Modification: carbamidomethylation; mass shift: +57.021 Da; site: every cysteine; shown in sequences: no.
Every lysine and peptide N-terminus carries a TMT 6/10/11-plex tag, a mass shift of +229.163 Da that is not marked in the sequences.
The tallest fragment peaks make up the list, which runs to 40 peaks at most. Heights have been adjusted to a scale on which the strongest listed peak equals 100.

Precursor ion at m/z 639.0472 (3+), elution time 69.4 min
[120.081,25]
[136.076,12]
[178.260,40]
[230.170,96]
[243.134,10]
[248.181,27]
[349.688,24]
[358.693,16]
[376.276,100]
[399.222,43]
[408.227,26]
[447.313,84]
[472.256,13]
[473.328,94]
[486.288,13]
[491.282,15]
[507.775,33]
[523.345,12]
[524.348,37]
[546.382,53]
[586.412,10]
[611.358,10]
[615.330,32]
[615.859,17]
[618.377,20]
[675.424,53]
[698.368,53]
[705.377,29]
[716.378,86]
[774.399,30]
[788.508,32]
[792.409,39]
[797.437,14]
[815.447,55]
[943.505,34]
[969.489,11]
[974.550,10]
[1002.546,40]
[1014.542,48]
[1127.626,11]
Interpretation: QGAETVQALLEVAK (confidence 99%)
Cleavages seen: 11 of 13 | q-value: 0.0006 | Residues whose order the peaks leave open: Q1-A3
Peaks accounted for: intact tag at 230.170, int(LE) at 243.134, y1+ at 376.276, y2+ at 447.313, b3+ at 486.288, y3+ at 546.382, b4+ at 615.330, y4+ at 675.424, b5-H2O+ at 698.368, b5+ at 716.378, y5+ at 788.508, b6-H2O+ at 797.437, b6+ at 815.447, b7+ at 943.505, b8+ at 1014.542, b9+ at 1127.626

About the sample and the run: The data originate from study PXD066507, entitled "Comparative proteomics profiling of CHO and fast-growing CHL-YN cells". Species sampled: Cricetulus griseus. Sample details: tmt channels: CHO-K1-IgG cells, CHL-YN-IgG cells, lung tissue (triplicates); fraction: 12. Digestion: trypsin. Recorded with HCD fragmentation (instrument: Orbitrap Fusion Lumos).